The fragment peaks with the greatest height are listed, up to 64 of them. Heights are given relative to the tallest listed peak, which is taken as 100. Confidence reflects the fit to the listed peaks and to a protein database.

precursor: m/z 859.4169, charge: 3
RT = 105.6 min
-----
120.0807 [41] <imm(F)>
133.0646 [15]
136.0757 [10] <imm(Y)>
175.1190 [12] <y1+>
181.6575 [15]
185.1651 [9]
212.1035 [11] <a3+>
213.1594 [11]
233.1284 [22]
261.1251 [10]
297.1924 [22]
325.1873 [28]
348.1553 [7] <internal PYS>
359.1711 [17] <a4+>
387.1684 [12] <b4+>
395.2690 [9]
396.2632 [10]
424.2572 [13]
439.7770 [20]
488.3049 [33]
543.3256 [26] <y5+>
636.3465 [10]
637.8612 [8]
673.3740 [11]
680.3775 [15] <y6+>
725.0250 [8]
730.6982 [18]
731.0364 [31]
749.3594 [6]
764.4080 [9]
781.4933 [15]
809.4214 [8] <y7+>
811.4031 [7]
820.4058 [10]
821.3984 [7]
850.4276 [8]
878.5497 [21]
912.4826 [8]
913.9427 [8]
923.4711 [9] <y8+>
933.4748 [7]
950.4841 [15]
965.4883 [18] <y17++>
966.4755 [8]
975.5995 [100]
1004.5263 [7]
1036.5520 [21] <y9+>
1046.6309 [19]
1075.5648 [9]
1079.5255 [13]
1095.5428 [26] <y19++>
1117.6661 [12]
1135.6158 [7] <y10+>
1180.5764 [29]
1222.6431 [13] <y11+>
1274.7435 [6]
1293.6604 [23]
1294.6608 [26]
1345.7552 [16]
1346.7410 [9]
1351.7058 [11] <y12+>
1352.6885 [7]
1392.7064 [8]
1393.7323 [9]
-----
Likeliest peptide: [Gln->pyro-Glu]-QAGFPYSQSYIESVLNEHPATVR (prob. 99%)
Calculated monoisotopic mass: 2575.2343 Da | Precursor mass error: -2.1 ppm | Matched intensity: 27% | Backbone bonds with an ion: 11 of 22 | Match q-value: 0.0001 | Protein: NAD-specific glutamate dehydrogenase (gdh, O53203) | Species: Mycobacterium tuberculosis
Probably co-isolated: IVISIPQHGSIEAIAAPPPLPLVSR, 3+, precursor 859.17. Ions: b2+ 213.1594, y7+ 781.4933, y8+ 878.5497, y9+ 975.5995, y10+ 1046.6309, y11+ 1117.6661, b13+ 1345.7552

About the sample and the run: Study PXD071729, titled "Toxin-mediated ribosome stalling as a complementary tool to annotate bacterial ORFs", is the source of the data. The sample material stems from Mycobacterium tuberculosis H37Rv. The protease here was trypsin. The mass spectrometer used for acquisition was Orbitrap Eclipse.